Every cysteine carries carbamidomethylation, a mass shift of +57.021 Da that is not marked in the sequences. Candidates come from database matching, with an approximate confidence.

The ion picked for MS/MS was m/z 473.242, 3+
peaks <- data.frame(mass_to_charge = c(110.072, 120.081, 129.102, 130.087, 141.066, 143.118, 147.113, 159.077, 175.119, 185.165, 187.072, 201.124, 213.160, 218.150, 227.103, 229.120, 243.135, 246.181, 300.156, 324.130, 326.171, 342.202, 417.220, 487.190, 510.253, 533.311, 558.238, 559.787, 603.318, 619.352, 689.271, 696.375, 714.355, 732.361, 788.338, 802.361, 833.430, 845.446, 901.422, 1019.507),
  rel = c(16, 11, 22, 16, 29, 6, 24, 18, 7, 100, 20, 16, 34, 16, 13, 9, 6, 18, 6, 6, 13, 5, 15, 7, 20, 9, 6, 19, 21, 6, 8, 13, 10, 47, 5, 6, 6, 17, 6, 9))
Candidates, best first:
* ADIVADHYAMLAK	0.99
Formula: C63H100N16O19S
Share of listed intensity explained: 39%
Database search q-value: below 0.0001
Organism: Frankia alni
Neutral mass: 1416.704 Da
Peaks accounted for: 147.113 (y1); 129.102 (y1-H2O); 187.072 (b2); 510.253 (y9++); 559.787 (y10++); 159.077 (a2); 110.072 (Imm-H); 130.087 (y1-NH3); 218.150 (y2); 201.124 (y2-NH3); 417.220 (y7++); 696.375 (y6); 533.311 (y5); 1019.507 (y9); 300.156 (b3); 324.130 (internal-ADH); 833.430 (y7)

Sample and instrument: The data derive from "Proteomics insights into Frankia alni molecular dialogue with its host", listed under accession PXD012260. Sampled organism(s): Frankia alni ACN14a. The sample: strain: ACN14a. Protease: trypsin. Data were collected on Q Exactive.